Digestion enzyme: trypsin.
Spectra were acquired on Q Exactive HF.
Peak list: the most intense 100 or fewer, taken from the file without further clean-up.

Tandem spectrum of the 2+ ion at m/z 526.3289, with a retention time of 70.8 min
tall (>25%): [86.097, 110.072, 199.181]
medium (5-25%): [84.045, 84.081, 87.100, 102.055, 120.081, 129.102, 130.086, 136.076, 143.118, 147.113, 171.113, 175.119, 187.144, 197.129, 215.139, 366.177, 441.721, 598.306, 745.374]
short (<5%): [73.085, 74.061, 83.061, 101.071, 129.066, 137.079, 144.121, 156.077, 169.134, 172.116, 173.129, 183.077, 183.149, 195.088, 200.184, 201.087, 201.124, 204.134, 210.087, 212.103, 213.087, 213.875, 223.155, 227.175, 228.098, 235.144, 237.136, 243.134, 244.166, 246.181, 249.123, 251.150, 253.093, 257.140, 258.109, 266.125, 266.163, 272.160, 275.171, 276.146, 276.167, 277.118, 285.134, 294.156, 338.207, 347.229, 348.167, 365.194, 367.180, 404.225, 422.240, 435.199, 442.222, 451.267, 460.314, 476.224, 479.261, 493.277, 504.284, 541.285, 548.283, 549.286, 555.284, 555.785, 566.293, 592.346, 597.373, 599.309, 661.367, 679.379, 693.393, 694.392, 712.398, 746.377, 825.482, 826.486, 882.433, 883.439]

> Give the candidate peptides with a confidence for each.
IILDHISLK (99%)

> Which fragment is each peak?
86.097 -> immonium L/I, 110.072 -> immonium H, 199.181 -> a(2), 366.177 -> int. LDH, 129.102 -> y(1)-H2O, 147.113 -> y(1), 84.081 -> immonium K-NH3, 130.086 -> y(1)-NH3, 87.100 -> immonium L/I M+1, 347.229 -> y(3), 227.175 -> b(2), 825.482 -> y(7), 479.261 -> int. ILDH, 597.373 -> y(5), 451.267 -> int. HISL, 712.398 -> y(6), 460.314 -> y(4), 200.184 -> a(2) M+1, 367.180 -> int. LDH M+1, 592.346 -> b(5), 826.486 -> y(7) M+1
Probably mixed in: GSTLSIAFAGK, charge 2, m/z 526.29; its peaks: 204.134 -> y(2), 275.171 -> y(3), 422.240 -> y(4), 493.277 -> y(5), 693.393 -> y(7)